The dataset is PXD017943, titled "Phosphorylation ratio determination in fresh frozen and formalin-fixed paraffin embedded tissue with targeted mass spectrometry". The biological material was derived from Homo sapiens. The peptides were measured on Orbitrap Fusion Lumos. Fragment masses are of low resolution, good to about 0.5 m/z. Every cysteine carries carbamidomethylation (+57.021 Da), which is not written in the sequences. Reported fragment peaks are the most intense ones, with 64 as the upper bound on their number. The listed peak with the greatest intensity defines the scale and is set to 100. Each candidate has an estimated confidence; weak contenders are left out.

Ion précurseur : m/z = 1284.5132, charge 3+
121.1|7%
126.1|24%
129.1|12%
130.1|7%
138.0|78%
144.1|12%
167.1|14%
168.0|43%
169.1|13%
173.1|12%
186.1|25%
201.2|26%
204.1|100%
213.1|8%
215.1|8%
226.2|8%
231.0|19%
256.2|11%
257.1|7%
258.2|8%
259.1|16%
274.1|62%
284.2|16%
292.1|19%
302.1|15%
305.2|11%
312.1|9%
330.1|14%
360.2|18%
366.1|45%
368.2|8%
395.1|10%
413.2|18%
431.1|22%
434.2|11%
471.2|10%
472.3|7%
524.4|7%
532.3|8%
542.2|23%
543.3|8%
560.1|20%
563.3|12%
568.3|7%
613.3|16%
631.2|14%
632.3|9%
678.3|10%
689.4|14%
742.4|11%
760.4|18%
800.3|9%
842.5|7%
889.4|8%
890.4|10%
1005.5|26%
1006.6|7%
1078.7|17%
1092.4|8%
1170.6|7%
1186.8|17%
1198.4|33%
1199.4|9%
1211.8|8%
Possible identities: unknown